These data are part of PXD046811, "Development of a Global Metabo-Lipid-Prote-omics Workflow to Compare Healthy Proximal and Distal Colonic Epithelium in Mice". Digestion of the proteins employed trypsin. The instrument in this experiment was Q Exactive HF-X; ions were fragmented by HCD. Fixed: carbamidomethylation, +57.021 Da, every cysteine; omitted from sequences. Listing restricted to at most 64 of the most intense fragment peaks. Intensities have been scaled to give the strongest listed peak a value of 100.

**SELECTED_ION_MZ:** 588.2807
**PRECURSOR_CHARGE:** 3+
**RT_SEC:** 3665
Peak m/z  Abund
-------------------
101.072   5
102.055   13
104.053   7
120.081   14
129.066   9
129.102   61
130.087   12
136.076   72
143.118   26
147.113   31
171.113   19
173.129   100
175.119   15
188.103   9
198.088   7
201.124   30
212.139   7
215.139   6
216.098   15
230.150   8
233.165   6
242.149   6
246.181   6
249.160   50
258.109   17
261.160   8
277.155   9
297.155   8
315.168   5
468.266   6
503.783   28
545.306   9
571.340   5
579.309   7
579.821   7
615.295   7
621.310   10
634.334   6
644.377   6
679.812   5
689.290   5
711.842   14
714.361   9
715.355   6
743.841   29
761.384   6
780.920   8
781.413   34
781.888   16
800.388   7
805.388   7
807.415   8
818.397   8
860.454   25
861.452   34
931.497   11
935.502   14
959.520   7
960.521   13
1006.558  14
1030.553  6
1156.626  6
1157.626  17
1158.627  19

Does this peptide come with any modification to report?
Yes. The peptide carries the following: oxidation on M13.

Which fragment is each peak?
147.113: y(1) +K
621.310: y(5)
807.415: y(7) +SV
615.295: y(10)²⁺ +YMQ
679.812: y(11)²⁺ +E
743.841: y(13)²⁺ +GA
800.388: y(14)²⁺ +L
277.155: b(2) +YL
129.102: y(1)-H2O
130.087: y(1)-NH3
711.842: y(13)-CH4SO²⁺
249.160: a(2)
242.149: int LGA
258.109: int GAE
297.155: int QSV-H2O
315.168: int QSV
101.072: Q immonium
102.055: E immonium
104.053: M immonium
136.076: Y immonium

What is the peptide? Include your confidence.
YLGAEYMQSVGNM(+15.99)RK
Match confidence: 0.98

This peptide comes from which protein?
Serotransferrin (Tf, Q921I1), residues 668 to 682.

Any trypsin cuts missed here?
1 altogether: after R14.

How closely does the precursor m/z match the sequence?
The m/z calculates to 588.2799, so the error is +1.4 ppm.